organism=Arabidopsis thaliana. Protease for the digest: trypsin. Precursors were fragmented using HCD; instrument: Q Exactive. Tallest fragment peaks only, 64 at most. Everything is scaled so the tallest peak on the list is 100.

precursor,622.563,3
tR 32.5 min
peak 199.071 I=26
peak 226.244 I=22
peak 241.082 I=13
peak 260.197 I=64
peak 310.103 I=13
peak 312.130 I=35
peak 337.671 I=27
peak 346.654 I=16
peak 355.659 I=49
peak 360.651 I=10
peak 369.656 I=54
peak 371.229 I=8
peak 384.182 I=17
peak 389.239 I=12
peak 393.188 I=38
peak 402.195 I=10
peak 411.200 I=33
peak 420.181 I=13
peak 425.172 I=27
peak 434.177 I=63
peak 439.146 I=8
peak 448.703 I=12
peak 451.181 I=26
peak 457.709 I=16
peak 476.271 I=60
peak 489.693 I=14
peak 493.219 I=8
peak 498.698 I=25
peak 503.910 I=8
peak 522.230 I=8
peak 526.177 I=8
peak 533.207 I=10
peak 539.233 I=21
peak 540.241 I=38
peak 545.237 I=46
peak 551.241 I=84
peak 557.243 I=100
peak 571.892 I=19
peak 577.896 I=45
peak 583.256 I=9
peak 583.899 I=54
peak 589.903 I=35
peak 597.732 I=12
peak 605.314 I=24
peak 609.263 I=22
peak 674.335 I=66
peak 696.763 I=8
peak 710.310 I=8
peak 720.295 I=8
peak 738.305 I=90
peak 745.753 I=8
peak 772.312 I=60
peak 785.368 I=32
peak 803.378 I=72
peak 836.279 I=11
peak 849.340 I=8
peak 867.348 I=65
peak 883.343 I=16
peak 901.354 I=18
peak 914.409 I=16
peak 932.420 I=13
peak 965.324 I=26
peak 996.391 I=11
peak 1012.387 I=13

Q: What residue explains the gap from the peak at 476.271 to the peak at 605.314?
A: The residue matching the gap of 129.043 is glutamate (E), residue mass 129.043.

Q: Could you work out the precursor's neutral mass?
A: The calculation (m/z − 1.00728) × 3 returns 1864.667 Da.

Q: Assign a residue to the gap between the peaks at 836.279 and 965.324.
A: That is a gap of 129.045, so it matches glutamate (E) (residue mass 129.043).

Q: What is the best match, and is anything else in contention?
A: SSHVES[+79.9663]EEES[+79.9663]ESELK
Certainty: 0.95

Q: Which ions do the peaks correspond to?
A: {"y2 +LK": 260.197, "y3 +E": 389.239, "y4 +S": 476.271, "y5 +E": 605.314, "y6 +S[+79.9663]": 772.312, "y7 +E": 901.354, "y7^2+": 451.181, "b3 +SSH": 312.130, "b4 +V": 411.200, "b5 +E": 540.241, "b7 +S[+79.9663]E": 836.279, "b8 +E": 965.324, "y3-H2O": 371.229, "y6-H3PO4": 674.335, "y6-H3PO4^2+": 337.671, "y7-H3PO4": 803.378, "y7-H2O": 883.343, "y7-H3PO4^2+": 402.195, "y8-H3PO4": 932.420, "y8-H2O": 1012.387, "b4-H2O": 393.188, "b5-H2O": 522.230, "b6-H3PO4": 609.263, "b7-H3PO4": 738.305, "b7-H3PO4^2+": 369.656, "b8-H3PO4": 867.348, "b8-H3PO4^2+": 434.177, "b9-H3PO4": 996.391, "b9-H3PO4^2+": 498.698, "precursor-H3PO4^3+": 589.903}

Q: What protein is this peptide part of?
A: Pre-rRNA-processing ESF1-like protein (At3g01160, Q9MAC6), residues 129 to 143 (shared; other genes: 4).

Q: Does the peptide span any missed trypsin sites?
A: Zero missed sites.